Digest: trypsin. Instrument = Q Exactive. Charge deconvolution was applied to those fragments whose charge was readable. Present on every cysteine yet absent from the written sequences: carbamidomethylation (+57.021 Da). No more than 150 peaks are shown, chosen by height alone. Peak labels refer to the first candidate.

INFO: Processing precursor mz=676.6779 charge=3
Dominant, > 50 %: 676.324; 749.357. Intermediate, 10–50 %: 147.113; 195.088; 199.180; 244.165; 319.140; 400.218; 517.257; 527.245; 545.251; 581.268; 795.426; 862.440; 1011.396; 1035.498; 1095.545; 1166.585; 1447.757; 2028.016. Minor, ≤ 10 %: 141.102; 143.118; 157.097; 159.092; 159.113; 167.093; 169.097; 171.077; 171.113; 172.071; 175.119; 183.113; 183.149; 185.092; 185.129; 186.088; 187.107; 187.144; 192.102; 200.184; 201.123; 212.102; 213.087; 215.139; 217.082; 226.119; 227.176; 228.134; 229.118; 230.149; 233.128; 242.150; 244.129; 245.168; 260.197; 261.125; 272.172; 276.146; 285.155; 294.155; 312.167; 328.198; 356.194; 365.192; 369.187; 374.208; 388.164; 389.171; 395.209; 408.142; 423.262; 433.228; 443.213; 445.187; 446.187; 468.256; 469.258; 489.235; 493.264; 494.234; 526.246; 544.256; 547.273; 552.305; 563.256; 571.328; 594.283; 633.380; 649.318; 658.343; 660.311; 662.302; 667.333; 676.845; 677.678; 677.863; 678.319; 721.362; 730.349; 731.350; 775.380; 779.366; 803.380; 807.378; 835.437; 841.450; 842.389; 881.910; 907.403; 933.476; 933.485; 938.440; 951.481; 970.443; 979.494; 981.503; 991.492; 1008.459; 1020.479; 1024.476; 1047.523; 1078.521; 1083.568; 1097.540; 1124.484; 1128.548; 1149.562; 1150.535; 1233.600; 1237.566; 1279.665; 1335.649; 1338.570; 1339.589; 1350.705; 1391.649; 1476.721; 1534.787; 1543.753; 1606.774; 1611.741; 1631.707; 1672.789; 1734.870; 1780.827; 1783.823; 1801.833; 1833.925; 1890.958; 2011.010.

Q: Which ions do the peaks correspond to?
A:
mz,ion
147.113,y1
260.197,y2
423.262,y3
552.305,y4
667.333,y5
795.426,y6
981.503,y7
1095.545,y8
1166.585,y9
1279.665,y10
1350.705,y11
1447.757,y12
1534.787,y13
1734.870,y15
1833.925,y16
1890.958,y17
195.088,b2
294.155,b3
365.192,b4
494.234,b5
581.268,b6
678.319,b7
749.357,b8
862.440,b9
933.476,b10
1047.523,b11
1233.600,b12
1476.721,b14
803.380,b15^2
649.318,y5-H2O
1078.521,y8-NH3
1149.562,y9-NH3
276.146,b3-H2O
563.256,b6-H2O
660.311,b7-H2O
731.350,b8-H2O
730.349,b14-NH3^2
167.093,a2
721.362,a8
2028.016,precursor
141.102,PA-CO internal
143.118,VA-CO internal
157.097,GV internal
169.097,PA internal
171.113,VA internal
185.092,SP internal
185.129,AI internal
186.088,AN internal
217.082,ES internal
228.134,GVA internal
244.129,KD internal
408.142,DEY internal
159.092,immonium W

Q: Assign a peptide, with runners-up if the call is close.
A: HGVAESPAIANWKDEYLK
Estimated confidence: confident, 99%